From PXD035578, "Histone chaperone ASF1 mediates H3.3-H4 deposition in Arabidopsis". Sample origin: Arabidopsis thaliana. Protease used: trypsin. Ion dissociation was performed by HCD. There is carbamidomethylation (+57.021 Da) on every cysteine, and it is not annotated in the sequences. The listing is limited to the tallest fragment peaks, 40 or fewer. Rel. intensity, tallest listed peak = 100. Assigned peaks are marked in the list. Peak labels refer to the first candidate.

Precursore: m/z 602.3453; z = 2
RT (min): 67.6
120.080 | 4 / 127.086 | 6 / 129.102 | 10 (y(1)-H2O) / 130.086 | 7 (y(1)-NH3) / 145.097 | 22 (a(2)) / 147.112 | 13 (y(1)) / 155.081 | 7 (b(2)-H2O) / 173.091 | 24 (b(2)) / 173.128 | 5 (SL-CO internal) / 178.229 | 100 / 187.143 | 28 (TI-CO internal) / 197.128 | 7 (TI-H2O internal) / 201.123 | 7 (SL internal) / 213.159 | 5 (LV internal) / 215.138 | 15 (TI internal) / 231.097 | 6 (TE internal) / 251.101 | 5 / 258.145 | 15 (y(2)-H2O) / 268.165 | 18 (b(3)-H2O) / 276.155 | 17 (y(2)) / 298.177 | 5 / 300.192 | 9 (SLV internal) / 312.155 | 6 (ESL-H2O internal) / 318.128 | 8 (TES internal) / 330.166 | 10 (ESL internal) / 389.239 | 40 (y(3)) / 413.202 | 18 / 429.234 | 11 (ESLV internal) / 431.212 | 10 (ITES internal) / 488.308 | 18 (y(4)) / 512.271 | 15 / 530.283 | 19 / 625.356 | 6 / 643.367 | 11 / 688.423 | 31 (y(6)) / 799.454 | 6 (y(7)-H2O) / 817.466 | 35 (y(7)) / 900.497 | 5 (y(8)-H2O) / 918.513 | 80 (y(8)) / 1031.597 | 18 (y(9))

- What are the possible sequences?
  ATITESLVIEK
Probability: 0.99
Runners-up: none close

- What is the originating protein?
  Protein HIRA (HIRA, Q9LXN4), residues 557 to 567; it is shared, with other genes numbering 1.